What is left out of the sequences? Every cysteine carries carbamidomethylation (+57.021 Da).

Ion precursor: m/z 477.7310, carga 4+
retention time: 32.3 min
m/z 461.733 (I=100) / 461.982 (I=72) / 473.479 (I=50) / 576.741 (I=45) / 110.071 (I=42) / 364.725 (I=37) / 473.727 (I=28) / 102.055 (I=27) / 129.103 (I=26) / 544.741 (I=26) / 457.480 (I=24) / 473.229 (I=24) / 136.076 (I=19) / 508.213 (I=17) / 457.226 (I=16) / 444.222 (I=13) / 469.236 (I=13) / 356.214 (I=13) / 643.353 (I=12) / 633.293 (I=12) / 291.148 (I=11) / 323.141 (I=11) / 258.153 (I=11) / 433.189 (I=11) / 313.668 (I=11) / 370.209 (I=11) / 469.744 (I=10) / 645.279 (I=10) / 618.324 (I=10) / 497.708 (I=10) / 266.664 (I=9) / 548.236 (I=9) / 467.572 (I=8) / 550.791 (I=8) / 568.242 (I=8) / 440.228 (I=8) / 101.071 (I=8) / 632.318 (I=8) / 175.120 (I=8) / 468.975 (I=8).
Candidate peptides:
  TRKEQLGTEGYHEM[Oxidation]GR, probability 0.99
Modified residues: oxidation on M14 | Elemental formula: C78H126N26O28S | Calculated monoisotopic mass: 1906.8956 Da | Error: -0.3 ppm | Explained intensity: 76% | Backbone bonds with an ion: 10 of 15 | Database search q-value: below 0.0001 | Order taken from the database: T1-R2, K3-Q5, E13-G15
Annotation:
- y1, 175.120
- y4, 508.213
- y5, 645.279
- y5(2+), 323.141
- y7(2+), 433.189
- y8(2+), 497.708
- y9(2+), 548.236
- y10(2+), 576.741
- y11(2+), 633.293
- b2, 258.153
- b5, 643.353
- b10(2+), 550.791
- b11(2+), 632.318
- b12(3+), 467.572
- y4-CH4SO, 444.222
- y10-CH4SO(2+), 544.741
- b5-NH3(2+), 313.668
- b6-NH3(2+), 370.209
- precursor-CH4SO(4+), 461.733
- precursor-H2O(4+), 473.229
- precursor-NH3(4+), 473.479
- Imm-Q, 101.071
- Imm-E, 102.055
- Imm-H, 110.071
- Imm-Y, 136.076
- precursor-CH4SO(4+) M+1, 461.982
- precursor-NH3(4+) M+1, 473.727

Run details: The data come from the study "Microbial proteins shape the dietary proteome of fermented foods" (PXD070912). Conditions of this sample: material: tempeh; extract: SDS lysate, S-Trap tryptic peptides. Digested with trypsin. The mass spectrometer used was Orbitrap Exploris 480, with HCD as the fragmentation method.